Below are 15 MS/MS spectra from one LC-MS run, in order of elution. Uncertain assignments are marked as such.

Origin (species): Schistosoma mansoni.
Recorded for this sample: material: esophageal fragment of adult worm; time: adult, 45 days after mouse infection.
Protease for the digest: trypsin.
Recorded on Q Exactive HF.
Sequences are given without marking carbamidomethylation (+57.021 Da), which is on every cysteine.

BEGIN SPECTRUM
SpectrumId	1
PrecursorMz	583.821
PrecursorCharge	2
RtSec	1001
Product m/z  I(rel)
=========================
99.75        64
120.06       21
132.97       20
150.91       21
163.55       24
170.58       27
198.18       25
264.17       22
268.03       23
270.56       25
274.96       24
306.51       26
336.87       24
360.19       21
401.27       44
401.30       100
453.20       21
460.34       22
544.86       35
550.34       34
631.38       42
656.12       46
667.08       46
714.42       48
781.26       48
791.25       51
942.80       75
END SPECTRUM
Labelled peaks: none made
Likeliest peptide: not identified
Measured neutral mass: 1165.627 Da

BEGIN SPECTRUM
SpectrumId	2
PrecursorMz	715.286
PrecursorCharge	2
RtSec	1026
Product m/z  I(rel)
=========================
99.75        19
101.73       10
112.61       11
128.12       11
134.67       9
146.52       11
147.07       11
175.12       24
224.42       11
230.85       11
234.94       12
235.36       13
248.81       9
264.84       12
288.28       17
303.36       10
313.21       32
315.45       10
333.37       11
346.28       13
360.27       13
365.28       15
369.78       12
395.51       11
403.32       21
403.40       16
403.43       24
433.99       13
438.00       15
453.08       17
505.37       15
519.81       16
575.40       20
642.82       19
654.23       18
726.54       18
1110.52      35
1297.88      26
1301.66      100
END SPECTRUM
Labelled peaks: none made
Likeliest peptide: no confident match
Measured neutral mass: 1428.557 Da

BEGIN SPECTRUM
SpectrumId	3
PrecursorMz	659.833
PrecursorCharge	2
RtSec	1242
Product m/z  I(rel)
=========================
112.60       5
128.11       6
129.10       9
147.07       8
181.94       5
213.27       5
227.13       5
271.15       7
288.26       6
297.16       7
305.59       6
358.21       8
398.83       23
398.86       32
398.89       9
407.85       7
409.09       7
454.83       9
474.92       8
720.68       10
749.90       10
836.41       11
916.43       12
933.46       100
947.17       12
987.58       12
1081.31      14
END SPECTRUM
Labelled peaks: none made
Likeliest peptide: unknown
Measured neutral mass: 1317.651 Da

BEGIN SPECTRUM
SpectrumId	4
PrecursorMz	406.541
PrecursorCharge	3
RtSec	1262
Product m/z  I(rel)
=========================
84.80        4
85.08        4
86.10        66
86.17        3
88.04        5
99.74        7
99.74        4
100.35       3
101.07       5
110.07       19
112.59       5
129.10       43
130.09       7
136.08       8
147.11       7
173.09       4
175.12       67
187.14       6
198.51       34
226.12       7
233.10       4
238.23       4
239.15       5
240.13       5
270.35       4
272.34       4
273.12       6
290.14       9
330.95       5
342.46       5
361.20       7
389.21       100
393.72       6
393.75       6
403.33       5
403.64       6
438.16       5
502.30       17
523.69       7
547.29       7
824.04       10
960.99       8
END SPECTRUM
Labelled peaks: none made
Likeliest peptide: no confident match
Measured neutral mass: 1216.601 Da

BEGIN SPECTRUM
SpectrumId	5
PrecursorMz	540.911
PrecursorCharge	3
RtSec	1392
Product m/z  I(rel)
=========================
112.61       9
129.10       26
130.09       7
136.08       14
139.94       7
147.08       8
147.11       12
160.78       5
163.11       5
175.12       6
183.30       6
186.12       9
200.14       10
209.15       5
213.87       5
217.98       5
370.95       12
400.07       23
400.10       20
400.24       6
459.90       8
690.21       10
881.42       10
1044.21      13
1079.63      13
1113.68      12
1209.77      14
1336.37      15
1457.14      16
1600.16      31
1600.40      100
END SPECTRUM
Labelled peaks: none made
Likeliest peptide: not identified
Measured neutral mass: 1619.711 Da

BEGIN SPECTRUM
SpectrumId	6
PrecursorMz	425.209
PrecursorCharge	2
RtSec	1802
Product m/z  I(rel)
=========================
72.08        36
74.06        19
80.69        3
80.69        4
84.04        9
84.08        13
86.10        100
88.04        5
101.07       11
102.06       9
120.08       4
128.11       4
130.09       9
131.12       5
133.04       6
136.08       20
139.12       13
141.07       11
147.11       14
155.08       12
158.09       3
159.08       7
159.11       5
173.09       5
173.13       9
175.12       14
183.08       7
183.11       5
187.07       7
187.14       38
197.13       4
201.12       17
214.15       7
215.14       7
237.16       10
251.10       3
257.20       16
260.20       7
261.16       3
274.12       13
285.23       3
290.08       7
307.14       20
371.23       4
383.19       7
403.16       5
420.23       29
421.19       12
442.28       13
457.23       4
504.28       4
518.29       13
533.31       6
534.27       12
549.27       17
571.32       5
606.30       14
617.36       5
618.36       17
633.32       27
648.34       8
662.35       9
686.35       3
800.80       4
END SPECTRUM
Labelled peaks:
175.12 → y1
442.28 → y4
571.32 → y5
686.35 → y6
158.09 → y1-NH3
251.10 → a2
84.04 → E-H2O immonium
86.10 → L/I immonium
88.04 → D immonium
102.06 → E immonium
136.08 → Y immonium
Likeliest peptide: YDEPLGR
Assignment confidence: 0.70
Measured neutral mass: 848.403 Da

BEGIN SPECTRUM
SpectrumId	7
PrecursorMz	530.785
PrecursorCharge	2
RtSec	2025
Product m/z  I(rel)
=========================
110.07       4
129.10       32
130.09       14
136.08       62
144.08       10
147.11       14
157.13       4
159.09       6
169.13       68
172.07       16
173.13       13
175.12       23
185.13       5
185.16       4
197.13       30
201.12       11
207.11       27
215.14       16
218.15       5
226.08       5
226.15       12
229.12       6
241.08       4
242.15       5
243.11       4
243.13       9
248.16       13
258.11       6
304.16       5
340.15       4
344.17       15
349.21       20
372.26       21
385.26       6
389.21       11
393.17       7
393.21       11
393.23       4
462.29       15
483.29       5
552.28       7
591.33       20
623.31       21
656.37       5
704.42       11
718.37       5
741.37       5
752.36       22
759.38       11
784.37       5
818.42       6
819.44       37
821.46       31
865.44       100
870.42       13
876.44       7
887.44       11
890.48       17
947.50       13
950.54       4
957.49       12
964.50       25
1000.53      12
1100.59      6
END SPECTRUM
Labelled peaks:
175.12 → y1
304.16 → y2
718.37 → y6
876.44 → y8
185.13 → b2
157.13 → a2
Likeliest peptide: LASASVIDER
Assignment confidence: 0.65
Measured neutral mass: 1059.555 Da
Looks chimeric with: NGADLEITTK, charge 2, m/z 531.28; its peaks: y1 147.11, b2 172.07, b3 243.11, y2 248.16, y3 349.21, y4 462.29, y5 591.33, y6 704.42, y7 819.44, y8 890.48

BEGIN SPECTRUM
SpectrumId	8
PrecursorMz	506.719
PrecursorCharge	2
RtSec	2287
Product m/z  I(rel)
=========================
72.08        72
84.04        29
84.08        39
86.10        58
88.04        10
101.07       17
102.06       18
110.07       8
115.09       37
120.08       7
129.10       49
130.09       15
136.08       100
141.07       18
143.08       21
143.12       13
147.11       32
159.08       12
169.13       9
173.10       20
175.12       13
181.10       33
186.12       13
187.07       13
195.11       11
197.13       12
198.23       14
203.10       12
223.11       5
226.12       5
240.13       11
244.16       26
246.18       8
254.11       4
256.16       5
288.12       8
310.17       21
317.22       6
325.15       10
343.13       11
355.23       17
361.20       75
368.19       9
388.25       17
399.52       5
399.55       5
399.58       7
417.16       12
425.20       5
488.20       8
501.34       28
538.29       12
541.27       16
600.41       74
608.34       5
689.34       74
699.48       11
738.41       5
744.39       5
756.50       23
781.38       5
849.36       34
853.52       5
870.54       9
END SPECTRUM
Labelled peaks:
175.12 → y1
361.20 → y2
689.34 → y6
849.36 → y7
72.08 → V immonium
88.04 → D immonium
136.08 → Y immonium
Likeliest peptide: YCGGVDWR
Assignment confidence: 0.65
Measured neutral mass: 1011.423 Da
Looks chimeric with: AANGVVLAAVK, charge 2, m/z 506.81; its peaks: b2 143.08, y1 147.11, y2 246.18, y3 317.22, y4 388.25, y5 501.34, y6 600.41, y7 699.48, y8 756.50, y9 870.54

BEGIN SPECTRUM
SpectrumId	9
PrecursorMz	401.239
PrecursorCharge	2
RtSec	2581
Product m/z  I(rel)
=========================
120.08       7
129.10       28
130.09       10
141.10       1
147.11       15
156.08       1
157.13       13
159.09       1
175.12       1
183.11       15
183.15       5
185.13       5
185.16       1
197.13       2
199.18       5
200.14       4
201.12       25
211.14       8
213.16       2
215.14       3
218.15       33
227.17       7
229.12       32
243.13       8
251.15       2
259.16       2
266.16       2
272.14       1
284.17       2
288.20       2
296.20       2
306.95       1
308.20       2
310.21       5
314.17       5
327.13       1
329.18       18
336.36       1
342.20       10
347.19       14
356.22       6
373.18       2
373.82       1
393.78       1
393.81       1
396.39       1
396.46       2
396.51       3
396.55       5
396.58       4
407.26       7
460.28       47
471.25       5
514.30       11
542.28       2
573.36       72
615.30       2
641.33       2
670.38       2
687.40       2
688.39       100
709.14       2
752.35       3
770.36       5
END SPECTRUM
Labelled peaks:
147.11 → y1
218.15 → y2
347.19 → y3
460.28 → y4
573.36 → y5
688.39 → y6
229.12 → b2
342.20 → b3
129.10 → y1-H2O
130.09 → y1-NH3
200.14 → y2-H2O
329.18 → y3-H2O
670.38 → y6-H2O
201.12 → a2
199.18 → internal IL-CO
215.14 → internal LE-CO
227.17 → internal IL
243.13 → internal LE
314.17 → internal LEA
356.22 → internal ILE
471.25 → internal DILE
Likeliest peptide: LDILEAK
Assignment confidence: 0.95
Measured neutral mass: 800.463 Da

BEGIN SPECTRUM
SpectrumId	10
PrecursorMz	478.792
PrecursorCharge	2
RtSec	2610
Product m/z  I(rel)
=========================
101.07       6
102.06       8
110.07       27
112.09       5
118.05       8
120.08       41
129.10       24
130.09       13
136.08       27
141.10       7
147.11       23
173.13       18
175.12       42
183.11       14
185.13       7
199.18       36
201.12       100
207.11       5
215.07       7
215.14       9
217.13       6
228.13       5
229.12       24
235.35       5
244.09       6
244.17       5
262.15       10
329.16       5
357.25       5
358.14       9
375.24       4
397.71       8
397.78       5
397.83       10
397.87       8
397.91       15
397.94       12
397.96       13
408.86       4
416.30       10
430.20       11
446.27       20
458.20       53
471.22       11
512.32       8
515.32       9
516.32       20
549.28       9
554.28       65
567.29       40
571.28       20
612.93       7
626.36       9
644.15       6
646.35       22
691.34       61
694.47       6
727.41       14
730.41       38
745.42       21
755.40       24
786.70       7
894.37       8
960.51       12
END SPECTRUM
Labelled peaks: none made
Likeliest peptide: no confident match
Measured neutral mass: 955.569 Da

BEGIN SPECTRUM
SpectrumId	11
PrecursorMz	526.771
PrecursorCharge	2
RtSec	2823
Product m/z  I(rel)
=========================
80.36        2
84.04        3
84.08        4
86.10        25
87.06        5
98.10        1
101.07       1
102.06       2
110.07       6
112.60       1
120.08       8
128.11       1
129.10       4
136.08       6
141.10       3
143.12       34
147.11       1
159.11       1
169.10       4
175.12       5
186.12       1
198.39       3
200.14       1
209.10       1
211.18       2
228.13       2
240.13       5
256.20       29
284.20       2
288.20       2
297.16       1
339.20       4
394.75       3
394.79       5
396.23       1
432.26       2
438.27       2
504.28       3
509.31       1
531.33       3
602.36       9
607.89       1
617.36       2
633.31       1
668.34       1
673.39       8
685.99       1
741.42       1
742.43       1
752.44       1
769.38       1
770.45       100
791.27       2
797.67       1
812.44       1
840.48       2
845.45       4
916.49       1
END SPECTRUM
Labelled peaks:
175.12 → y1
288.20 → y2
504.28 → y4
617.36 → y5
84.04 → E-H2O immonium
86.10 → L/I immonium
87.06 → N immonium
102.06 → E immonium
120.08 → F immonium
Likeliest peptide: SSNFISELR
Assignment confidence: 0.50
Measured neutral mass: 1051.527 Da

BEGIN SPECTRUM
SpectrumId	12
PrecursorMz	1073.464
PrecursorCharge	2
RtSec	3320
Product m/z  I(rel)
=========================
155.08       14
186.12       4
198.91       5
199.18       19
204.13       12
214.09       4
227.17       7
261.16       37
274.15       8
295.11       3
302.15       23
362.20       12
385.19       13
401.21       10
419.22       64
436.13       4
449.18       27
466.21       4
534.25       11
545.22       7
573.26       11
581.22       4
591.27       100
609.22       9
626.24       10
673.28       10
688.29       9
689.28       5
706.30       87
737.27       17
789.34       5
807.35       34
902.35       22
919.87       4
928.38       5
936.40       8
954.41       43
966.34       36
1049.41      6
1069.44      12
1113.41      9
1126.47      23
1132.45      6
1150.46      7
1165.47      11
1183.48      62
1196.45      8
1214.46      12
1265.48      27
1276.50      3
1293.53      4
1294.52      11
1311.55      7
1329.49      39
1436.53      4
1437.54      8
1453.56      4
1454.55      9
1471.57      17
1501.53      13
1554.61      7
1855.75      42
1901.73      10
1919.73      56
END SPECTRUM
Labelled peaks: none made
Likeliest peptide: not identified
Measured neutral mass: 2144.913 Da

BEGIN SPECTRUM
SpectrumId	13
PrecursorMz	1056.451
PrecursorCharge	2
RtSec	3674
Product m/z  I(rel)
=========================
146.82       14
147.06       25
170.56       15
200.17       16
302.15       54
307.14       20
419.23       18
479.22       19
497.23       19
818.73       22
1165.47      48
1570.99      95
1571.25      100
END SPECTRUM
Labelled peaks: none made
Likeliest peptide: no confident match
Measured neutral mass: 2110.887 Da

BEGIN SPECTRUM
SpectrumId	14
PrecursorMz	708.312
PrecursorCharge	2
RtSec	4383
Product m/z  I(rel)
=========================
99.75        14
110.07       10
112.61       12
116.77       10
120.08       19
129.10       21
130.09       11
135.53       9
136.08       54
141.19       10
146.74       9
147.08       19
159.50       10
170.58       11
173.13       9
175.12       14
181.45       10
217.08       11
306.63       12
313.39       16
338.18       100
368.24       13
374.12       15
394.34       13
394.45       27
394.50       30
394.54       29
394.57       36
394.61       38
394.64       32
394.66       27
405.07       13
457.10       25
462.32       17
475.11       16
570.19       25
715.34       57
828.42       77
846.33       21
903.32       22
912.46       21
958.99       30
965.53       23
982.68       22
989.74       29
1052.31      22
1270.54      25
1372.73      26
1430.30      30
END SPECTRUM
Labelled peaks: none made
Likeliest peptide: unknown
Measured neutral mass: 1414.609 Da

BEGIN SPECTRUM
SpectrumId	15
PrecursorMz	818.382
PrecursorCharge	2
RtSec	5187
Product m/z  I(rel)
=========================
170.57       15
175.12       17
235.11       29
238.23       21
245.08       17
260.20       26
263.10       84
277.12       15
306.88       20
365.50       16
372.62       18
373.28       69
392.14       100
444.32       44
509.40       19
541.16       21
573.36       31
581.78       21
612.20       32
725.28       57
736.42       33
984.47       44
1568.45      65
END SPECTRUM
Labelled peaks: none made
Likeliest peptide: unassigned
Measured neutral mass: 1634.749 Da